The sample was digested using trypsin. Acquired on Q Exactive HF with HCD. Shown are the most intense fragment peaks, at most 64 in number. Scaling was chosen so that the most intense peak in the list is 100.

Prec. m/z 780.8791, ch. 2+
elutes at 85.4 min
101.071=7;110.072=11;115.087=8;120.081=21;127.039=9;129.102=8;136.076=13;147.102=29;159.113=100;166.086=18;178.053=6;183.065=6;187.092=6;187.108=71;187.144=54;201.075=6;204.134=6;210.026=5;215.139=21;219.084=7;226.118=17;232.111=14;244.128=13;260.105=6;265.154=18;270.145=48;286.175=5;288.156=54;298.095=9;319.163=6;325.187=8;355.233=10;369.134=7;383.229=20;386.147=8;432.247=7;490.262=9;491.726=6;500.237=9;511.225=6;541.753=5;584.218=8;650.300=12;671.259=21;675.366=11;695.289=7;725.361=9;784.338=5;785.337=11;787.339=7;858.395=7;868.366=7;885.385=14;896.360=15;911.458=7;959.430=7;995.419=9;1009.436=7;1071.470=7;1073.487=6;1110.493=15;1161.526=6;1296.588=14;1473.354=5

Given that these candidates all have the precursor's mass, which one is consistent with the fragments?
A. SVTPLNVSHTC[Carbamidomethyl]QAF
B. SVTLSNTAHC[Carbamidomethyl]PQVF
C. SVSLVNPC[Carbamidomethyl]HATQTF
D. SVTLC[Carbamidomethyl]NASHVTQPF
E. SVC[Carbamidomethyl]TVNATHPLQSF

Option B: SVTLSNTAHC[Carbamidomethyl]PQVF.

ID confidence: 99%
Fragment assignments:
| m/z | ion |
|---|---|
| 166.086 | y1 |
| 265.154 | y2 |
| 490.262 | y4 |
| 650.300 | y5 |
| 858.395 | y7 |
| 959.430 | y8 |
| 1073.487 | y9 |
| 187.108 | b2 |
| 288.156 | b3 |
| 911.458 | b9 |
| 1071.470 | b10 |
| 1296.588 | b12 |
| 270.145 | b3-H2O |
| 383.229 | b4-H2O |
| 159.113 | a2 |
| 187.144 | int. TL-CO |
| 215.139 | int. TL |
| 226.118 | int. PQ |
| 298.095 | int. HC[Carbamidomethyl] |
| 325.187 | int. PQV |
| 369.134 | int. AHC[Carbamidomethyl] |
| 386.147 | int. C[Carbamidomethyl]PQ |
| 101.071 | imm(Q) |
| 110.072 | imm(H) |
| 120.081 | imm(F) |